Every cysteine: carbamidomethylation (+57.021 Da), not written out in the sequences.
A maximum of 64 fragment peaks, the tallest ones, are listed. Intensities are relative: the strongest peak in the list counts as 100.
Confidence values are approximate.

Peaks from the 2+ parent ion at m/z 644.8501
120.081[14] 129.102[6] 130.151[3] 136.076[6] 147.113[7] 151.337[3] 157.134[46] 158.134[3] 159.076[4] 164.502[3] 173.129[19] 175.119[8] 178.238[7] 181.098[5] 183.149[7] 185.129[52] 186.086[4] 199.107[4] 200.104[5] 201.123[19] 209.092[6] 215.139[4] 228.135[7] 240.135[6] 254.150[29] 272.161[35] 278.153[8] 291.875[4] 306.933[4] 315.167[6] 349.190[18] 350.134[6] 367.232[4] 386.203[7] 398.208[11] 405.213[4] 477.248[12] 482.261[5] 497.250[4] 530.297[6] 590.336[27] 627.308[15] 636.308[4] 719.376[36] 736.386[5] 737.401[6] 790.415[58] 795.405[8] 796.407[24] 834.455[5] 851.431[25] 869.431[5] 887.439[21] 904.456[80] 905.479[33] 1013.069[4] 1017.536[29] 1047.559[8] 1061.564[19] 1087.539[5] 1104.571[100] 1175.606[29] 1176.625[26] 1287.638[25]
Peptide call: IASLNAELQAMK, confident, 99%
Theoretical neutral mass: 1287.6857 Da | Precursor mass error: -0.0 ppm | Explained intensity: 65% | Bond coverage: 11 of 11 | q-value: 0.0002 | From protein: Chromosome-associated kinesin KIF4 isoform X1 (LOC113498753, A0A7E5W251) | Protein positions: 637-648 | Protein's organism: Trichoplusia ni | Observed mass: 1287.686 Da | Residues the ladder does not order: none
Peak assignments: 129.102 y1-18, 147.113 y1, 157.134 a2, 159.076 int(AS), 173.129 int(SL-28), 185.129 b2, 186.086 int(NA), 200.104 int(QA), 201.123 int(SL), 228.135 int(LN), 254.150 b3-18, 272.161 b3, 278.153 y2, 315.167 int(SLN), 349.190 y3, 367.232 b4-18, 386.203 int(ASLN), 477.248 y4, 482.261 b5-17, 590.336 y5, 719.376 y6, 790.415 y7, 904.456 y8, 1017.536 y9, 1087.539 y10-17, 1104.571 y10, 1175.606 y11

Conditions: The study covers Spodoptera frugiperda and Trichoplusia ni. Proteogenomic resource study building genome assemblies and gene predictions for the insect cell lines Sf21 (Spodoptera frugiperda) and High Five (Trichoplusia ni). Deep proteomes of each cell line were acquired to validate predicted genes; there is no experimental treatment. Sample details: strain: High Five; material: cells; extract: tryptic peptides, high pH reversed-phase prefractionated; method: MaxQuant Andromeda peak list, HCD FTMS. Protease: trypsin. These are deconvoluted peaks, so an ion of higher charge, the precursor included, can appear at its 1+ m/z.